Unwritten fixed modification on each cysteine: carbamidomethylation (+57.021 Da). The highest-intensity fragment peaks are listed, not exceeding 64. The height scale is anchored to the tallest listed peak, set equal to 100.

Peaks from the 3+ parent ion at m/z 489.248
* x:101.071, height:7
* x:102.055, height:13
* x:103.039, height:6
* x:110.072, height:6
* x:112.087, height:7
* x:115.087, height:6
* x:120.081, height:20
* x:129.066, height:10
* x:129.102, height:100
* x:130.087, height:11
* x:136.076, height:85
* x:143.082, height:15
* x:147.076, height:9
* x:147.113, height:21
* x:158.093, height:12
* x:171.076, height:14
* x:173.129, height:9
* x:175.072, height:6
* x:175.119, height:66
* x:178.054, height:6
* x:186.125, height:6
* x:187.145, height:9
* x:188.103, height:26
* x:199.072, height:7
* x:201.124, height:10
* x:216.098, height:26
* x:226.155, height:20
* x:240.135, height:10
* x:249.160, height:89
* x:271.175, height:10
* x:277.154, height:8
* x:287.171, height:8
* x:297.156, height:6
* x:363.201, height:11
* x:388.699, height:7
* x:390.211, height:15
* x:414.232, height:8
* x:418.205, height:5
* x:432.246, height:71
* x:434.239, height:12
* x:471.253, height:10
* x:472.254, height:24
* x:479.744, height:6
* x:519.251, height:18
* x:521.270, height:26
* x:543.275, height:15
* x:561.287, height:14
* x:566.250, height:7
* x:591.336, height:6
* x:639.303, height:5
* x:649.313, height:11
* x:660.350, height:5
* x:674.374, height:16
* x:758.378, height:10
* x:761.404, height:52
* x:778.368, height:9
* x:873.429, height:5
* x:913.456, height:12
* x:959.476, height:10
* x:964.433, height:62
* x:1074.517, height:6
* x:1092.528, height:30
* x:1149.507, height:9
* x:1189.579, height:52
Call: YIPKGEEQSATSR, 99%
Modifications: none
Elemental formula: C62H100N18O23
Calculated monoisotopic mass: 1464.7209 Da
Share of listed intensity explained: 48%
From protein: Conserved oligomeric Golgi complex subunit 4 (COG4, Q06096)
Position in protein: 541-553
Precursor neutral mass: 1464.722 Da
Stretches of unproven order: Y1-I2, G5-E6, E7-Q8, T11-S12
Peak labels:
mz,ion
249.160,a2
136.076,imm Y
175.119,y1
964.433,y9
1189.579,y11
1092.528,y10
521.270,y5
216.098,internal-QS
188.103,internal-QS-CO
226.155,internal-PK
543.275,b10-H2O 2+
102.055,imm E
158.093,y1-NH3
434.239,y4
363.201,y3
778.368,y7
277.154,b2
101.071,imm Q
112.087,imm R-NH3
186.125,internal-KG
1074.517,y10-H2O

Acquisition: Organisms in this study: Chlamydomonas reinhardtii and Saccharomyces cerevisiae. The sample: material: cell lysate; medium: full medium with 2% glucose; extract: GFP-Trap co-immunoprecipitation, on-bead tryptic digest. Digestion protease: trypsin. Data were collected on Q Exactive HF. Multiply charged fragments may be listed at their singly charged m/z, since the data were charge-deconvoluted.